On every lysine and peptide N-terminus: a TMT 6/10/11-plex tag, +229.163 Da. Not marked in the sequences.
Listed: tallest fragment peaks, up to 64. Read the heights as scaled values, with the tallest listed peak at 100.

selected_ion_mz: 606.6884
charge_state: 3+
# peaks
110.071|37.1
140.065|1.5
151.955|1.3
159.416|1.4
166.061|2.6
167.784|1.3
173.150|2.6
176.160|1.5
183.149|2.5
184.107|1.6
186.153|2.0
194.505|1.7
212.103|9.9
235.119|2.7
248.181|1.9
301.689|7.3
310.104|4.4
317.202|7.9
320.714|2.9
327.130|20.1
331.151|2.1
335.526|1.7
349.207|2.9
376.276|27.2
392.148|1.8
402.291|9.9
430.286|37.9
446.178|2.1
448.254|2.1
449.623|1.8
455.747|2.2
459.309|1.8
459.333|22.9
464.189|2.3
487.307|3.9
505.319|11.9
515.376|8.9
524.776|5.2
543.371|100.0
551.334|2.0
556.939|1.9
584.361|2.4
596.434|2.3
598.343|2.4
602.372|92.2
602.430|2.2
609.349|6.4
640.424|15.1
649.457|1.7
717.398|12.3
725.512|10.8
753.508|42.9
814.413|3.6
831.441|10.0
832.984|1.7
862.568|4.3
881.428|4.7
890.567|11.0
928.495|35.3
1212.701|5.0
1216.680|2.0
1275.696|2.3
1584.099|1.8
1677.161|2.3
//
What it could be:
1. SLIPIHPNDPEK (0.99)
Molecular formula: C77[13C]8H138N18[15N]2O23 | Monoisotopic mass: 1817.0453 Da | Precursor error: -1.0 ppm | Bond coverage: 11 of 11 | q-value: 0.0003 | Measured neutral mass: 1817.043 Da | Residues the ladder does not order: none
Fragment ions: {"110.071": "imm. H", "184.107": "internal PN-CO", "212.103": "internal PN", "235.119": "internal HP", "301.689": "y3 2+", "317.202": "b1", "327.130": "internal PND", "376.276": "y1", "402.291": "a2", "430.286": "b2", "455.747": "y6-H2O 2+", "464.189": "internal HPND", "487.307": "y2-H2O", "505.319": "y2", "515.376": "a3", "543.371": "b3", "551.334": "b8 2+", "584.361": "y3-H2O", "602.372": "y3", "640.424": "b4", "717.398": "y4", "725.512": "a5", "753.508": "b5", "814.413": "y5-NH3", "831.441": "y5", "862.568": "a6", "890.567": "b6", "928.495": "y6", "1216.680": "b9", "1275.696": "y9"}

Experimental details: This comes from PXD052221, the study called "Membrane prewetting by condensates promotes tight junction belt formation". Sample from Canis lupus familiaris. The sample: strain: MDCK-II. Proteins were cut into peptides with trypsin. What were the spectra measured on? Orbitrap Fusion Lumos.